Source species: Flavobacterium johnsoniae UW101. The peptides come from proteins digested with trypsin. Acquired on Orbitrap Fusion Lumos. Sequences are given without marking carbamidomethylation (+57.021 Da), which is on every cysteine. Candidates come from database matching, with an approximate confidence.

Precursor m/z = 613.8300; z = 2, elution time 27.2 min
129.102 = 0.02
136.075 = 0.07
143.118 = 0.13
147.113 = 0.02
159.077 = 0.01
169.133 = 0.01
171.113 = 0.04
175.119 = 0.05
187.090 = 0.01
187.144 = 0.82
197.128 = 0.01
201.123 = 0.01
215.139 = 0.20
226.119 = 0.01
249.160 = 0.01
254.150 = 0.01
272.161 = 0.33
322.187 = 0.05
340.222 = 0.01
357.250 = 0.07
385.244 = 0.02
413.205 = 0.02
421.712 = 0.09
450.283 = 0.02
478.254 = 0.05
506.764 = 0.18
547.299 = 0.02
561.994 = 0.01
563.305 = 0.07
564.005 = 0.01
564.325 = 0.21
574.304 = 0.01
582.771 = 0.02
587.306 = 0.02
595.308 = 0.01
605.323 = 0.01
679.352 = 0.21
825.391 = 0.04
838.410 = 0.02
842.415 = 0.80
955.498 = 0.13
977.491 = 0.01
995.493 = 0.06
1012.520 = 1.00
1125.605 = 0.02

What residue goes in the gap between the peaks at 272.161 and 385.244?
With a residue mass of 113.084, leucine or isoleucine (L/I) matches the gap of 113.083.

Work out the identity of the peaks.
ion	m/z
y1 +R	175.119
y2 +F	322.187
y3 +K	450.283
y4 +N	564.325
y5 +D	679.352
y6 +Y	842.415
y6++	421.712
y7 +I	955.498
y7++	478.254
y8 +G	1012.520
y8++	506.764
y9 +L	1125.605
y9++	563.305
b2 +TL	215.139
b3 +G	272.161
b4 +I	385.244
y4-NH3	547.299
y6-NH3	825.391
y8-NH3	995.493
b2-H2O	197.128
b3-H2O	254.150
a2	187.144
a4	357.250
p-NH3++	605.323
int(LG-CO)	143.118
int(LG)	171.113
imm(Y)	136.075

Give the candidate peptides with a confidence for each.
TLGIYDNKFR [99%]